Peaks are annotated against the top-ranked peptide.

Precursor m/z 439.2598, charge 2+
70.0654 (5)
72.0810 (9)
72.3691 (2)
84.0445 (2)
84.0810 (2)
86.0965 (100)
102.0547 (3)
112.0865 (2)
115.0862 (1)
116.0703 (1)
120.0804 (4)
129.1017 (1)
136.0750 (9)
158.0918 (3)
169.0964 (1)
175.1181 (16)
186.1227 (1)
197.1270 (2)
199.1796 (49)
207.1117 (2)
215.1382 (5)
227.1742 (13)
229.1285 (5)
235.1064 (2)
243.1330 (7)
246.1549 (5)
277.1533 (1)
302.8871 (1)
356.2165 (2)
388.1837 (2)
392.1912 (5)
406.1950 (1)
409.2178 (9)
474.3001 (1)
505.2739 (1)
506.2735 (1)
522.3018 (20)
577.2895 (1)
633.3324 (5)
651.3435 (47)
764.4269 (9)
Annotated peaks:
y1 +R: 175.1181
y2 +A: 246.1549
y3 +Y: 409.2178
y4 +L: 522.3018
y5 +E: 651.3435
y6 +L: 764.4269
b2 +LL: 227.1742
b3 +E: 356.2165
y1-NH3: 158.0918
y2-NH3: 229.1285
y3-NH3: 392.1912
y4-NH3: 505.2739
y5-H2O: 633.3324
a2: 199.1796
internal-YA-CO: 207.1117
internal-LE-CO: 215.1382
internal-YA: 235.1064
internal-LE: 243.1330
internal-LY: 277.1533
internal-ELY-H2O: 388.1837
internal-ELY: 406.1950
imm(E-H2O): 84.0445
imm(L/I): 86.0965
imm(E): 102.0547
imm(R-NH3): 112.0865
imm(Y): 136.0750
Peptide matches:
  LLELYAR - 50%
  ILELYAR - 50%
Mass alone cannot separate the I and L versions.
Measured neutral mass: 876.505 Da

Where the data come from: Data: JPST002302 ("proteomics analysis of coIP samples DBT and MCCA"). Organism of origin: Mus musculus. Digestion of the proteins employed trypsin. Recorded with HCD fragmentation (instrument: Q Exactive).